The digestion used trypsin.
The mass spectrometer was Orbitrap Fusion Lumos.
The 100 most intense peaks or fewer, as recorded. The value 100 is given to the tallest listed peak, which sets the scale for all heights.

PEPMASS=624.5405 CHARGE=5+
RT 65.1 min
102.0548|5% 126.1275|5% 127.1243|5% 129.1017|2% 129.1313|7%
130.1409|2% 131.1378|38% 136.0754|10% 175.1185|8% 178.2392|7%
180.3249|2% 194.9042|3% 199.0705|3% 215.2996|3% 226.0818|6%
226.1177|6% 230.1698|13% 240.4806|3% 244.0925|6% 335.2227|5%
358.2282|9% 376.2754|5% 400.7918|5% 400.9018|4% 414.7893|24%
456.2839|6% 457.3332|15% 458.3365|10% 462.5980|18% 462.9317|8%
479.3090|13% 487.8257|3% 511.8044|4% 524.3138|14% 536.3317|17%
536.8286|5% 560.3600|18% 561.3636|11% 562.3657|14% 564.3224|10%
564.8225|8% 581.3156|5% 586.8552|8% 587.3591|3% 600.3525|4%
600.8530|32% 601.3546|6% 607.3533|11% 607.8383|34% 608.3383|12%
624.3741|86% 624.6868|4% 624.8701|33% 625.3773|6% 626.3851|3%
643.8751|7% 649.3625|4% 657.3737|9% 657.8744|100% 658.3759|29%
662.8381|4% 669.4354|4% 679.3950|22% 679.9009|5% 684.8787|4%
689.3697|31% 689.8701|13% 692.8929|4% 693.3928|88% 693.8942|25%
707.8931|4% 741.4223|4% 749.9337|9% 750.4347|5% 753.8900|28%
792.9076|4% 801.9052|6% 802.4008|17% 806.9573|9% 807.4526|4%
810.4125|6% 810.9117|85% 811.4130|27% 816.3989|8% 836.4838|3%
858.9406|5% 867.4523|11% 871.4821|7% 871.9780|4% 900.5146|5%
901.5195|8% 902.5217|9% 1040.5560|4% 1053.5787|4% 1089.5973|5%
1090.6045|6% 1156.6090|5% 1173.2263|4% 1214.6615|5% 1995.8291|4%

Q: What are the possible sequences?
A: (+229.16)-QIK(+229.16)ENENAINEYSSELEK(+229.16)HR (99%)

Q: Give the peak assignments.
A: 102.0548 -> imm(E) | 126.1275 -> reporter | 127.1243 -> reporter | 129.1313 -> reporter | 130.1409 -> reporter | 131.1378 -> reporter | 136.0754 -> imm(Y) | 175.1185 -> y1 | 226.0818 -> EN-H2O internal | 230.1698 -> cleaved tag | 244.0925 -> EN internal | 335.2227 -> y3++ | 358.2282 -> b1 | 414.7893 -> b3++ | 456.2839 -> y5++ | 479.3090 -> b4++ | 511.8044 -> y6-H2O++ | 536.3317 -> b5++ | 536.8286 -> b5++ iso1 | 564.3224 -> y7++ | 564.8225 -> y7++ iso1 | 600.8530 -> b6++ | 601.3546 -> K(+229.16)EN internal | 607.8383 -> y8++ | 608.3383 -> y8++ iso1 | 649.3625 -> b7-NH3++ | 657.8744 -> b7++ | 658.3759 -> b7++ iso1 | 669.4354 -> y3 | 684.8787 -> b8-NH3++ | 689.3697 -> y9++ | 689.8701 -> y9++ iso1 | 693.3928 -> b8++ | 693.8942 -> b8++ iso1 | 741.4223 -> b9-NH3++ | 749.9337 -> b9++ | 750.4347 -> b9++ iso1 | 753.8900 -> y10++ | 801.9052 -> y11-H2O++ | 802.4008 -> y11-NH3++ | 806.9573 -> b10++ | 807.4526 -> b10++ iso1 | 810.9117 -> y11++ | 811.4130 -> y11++ iso1 | 858.9406 -> y12-NH3++ | 867.4523 -> y12++ | 871.4821 -> b11++ | 871.9780 -> b11++ iso1 | 1214.6615 -> y8

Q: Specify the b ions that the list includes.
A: b1, b3, b4, b5, b6, b7, b8, b9, b10 and b11.

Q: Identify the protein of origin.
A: Fibrinogen beta chain (FGB, A0ABI7Z0Z5), residues 201 to 220.